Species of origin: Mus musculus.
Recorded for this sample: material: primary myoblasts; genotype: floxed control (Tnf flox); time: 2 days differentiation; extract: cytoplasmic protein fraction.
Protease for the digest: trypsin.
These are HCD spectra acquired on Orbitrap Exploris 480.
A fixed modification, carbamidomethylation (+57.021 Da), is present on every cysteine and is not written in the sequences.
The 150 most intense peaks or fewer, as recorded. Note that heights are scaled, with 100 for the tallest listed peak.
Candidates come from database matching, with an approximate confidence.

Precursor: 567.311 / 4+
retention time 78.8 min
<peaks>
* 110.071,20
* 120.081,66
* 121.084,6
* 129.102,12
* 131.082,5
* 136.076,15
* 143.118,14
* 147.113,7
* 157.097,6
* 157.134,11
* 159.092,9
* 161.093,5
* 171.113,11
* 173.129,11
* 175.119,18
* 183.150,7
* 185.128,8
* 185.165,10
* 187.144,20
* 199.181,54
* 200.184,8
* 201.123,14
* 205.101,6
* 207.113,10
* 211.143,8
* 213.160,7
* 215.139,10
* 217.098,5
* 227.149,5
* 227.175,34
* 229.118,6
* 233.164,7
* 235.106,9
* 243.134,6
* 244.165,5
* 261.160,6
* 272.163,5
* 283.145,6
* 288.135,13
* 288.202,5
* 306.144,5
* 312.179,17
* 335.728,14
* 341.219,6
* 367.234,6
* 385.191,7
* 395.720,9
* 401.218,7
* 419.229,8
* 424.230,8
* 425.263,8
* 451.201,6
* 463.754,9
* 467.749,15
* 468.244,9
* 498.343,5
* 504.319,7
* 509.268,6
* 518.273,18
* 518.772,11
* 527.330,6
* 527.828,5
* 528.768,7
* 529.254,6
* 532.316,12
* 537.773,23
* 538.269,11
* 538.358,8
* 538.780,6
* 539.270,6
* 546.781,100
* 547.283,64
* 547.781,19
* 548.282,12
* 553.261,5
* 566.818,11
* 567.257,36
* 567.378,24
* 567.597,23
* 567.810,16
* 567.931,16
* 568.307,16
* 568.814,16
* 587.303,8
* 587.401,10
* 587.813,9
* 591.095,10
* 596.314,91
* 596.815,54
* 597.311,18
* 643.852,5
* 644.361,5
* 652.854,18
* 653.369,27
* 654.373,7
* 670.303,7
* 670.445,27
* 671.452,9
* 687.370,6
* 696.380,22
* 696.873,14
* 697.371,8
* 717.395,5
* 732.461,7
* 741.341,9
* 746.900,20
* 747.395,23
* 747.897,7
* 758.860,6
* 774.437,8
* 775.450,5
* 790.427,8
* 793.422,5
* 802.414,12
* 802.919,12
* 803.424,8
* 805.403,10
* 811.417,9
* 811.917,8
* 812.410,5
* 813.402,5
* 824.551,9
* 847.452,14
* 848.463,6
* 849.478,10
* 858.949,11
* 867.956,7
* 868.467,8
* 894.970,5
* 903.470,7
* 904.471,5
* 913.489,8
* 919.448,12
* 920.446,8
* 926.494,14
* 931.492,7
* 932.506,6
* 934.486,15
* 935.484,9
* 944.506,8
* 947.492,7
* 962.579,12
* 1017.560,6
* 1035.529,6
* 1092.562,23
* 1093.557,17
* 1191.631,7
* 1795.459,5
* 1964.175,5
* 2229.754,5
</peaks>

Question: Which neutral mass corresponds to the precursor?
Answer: 2265.215 Da; that is (m/z − 1.00728) times 4.

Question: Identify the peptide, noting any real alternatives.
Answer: ILFSALETSLVGTSGHDLIHR
How sure: 0.99

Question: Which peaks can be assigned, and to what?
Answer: 546.781 y10 2+, 596.314 y11 2+, 120.081 immonium F, 547.283 y10 2+ M+1, 199.181 a2, 596.815 y11 2+ M+1, 227.175 b2, 653.369 y5, 537.773 y10-H2O 2+, 747.395 y14 2+ M+1, 1092.562 y10, 696.380 y13 2+, 746.900 y14 2+, 110.071 immonium H, 547.781 y10 2+ M+2, 597.311 y11 2+ M+2, 175.119 y1, 652.854 y12 2+, 518.273 y9 2+, 1093.557 y10 M+1, 312.179 y2, 467.749 y8 2+, 934.486 y8, 847.452 y7, 201.123 int. SL, 288.135 int. FSA-H2O, 548.282 y10 2+ M+3, 129.102 int. VG-CO, 802.414 y15-H2O 2+, 532.316 b5, 802.919 y15-H2O 2+ M+1, 173.129 int. SL-CO, 518.772 y9 2+ M+1, 157.134 int. AL-CO, 858.949 y16-H2O 2+, 215.139 int. LE-CO, 185.165 int. LV-CO, 207.113 int. FS-CO, 235.106 int. FS, 395.720 y6 2+, 587.813 y11-NH3 2+, 811.417 y15 2+, 935.484 y8 M+1, 185.128 int. AL, 811.917 y15 2+ M+1, 200.184 a2 M+1, 425.263 y3, 419.229 int. LFSA, 944.506 b9-H2O, 774.437 b7, 790.427 y6, 424.230 y7 2+, 587.303 y11-H2O 2+, 803.424 y15-H2O 2+ M+2, 654.373 y5 M+1, 867.956 y16 2+, 747.897 y14 2+ M+2, 1191.631 y11, 903.470 y17 2+, 504.319 a5, 213.160 int. LV, 229.118 int. DL, 261.160 y4-NH3 2+, 121.084 immonium F M+1, 243.134 int. LE, 687.370 y13-H2O 2+, 509.268 y9-H2O 2+, 157.097 int. VG, 1035.529 y9, 217.098 int. FS-H2O, 894.970 y17-NH3 2+, 643.852 y12-H2O 2+, 306.144 int. FSA

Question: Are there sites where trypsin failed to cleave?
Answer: Zero.

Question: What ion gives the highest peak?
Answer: m/z 546.781: y10 2+, the last 10 residues (GTSGHDLIHR), charge 2+.